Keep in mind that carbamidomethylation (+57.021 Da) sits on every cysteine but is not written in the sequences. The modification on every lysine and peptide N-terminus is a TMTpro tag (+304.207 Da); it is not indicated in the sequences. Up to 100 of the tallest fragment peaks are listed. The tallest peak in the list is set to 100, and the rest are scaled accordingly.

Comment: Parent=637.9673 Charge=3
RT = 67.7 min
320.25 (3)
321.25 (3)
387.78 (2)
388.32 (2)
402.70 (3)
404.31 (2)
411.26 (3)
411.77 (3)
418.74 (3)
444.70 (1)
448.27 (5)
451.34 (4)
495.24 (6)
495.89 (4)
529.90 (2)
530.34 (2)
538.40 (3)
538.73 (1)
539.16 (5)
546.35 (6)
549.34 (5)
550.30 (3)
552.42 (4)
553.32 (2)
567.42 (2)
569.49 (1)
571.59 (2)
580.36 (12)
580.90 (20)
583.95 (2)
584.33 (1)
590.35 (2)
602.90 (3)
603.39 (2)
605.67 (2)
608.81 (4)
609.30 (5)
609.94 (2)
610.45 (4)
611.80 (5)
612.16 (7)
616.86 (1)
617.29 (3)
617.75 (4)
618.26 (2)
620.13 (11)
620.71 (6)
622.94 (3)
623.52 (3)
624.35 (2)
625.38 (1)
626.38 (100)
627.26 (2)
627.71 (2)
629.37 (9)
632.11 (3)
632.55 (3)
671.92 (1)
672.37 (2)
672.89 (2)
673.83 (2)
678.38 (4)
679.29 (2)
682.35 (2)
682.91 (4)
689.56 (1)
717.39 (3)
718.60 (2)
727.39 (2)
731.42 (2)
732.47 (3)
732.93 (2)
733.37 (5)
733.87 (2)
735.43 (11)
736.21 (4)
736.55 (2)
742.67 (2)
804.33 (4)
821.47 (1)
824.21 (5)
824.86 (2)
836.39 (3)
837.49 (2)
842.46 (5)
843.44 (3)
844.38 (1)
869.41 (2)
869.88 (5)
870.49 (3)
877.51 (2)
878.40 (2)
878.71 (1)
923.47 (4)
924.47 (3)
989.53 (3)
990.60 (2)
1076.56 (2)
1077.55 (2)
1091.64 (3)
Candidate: VYCDFSTGETCIR
Posterior probability: 90%
Alternatives: none in contention
Chemical formula: C75[13C]7H127N19[15N]2O27S2
Monoisotopic mass: 1910.8827 Da
Intensity explained: 15%
Bonds covered: 6 of 12
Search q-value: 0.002
Protein match: Collagen alpha-2(I) chain (COL1A2, P08123)
Residues: 1193-1205
Organism: Homo sapiens
Neutral mass: 1910.880 Da
Ion assignments: [(448.27, "y3"), (678.38, "y5"), (735.43, "y6"), (836.39, "y7"), (418.74, "y7(2+)"), (923.47, "y8"), (842.46, "b4"), (989.53, "b5"), (1076.56, "b6"), (580.36, "b7-H2O(2+)"), (679.29, "y5+i"), (843.44, "b4+i"), (924.47, "y8+i"), (990.60, "b5+i")]

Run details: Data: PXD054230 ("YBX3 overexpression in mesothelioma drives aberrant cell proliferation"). Taxon: Homo sapiens. Experimental condition: material: cultured cells; extract: OOPS interface (RNA-bound proteins); mixed conditions: mesothelioma patient-derived cell lines 7T, 8T, 13T and healthy primary control cells. Digestion protease: trypsin. Spectra were acquired by CID fragmentation; the instrument was Orbitrap Fusion Lumos. Fragment m/z values are accurate only to about 0.5.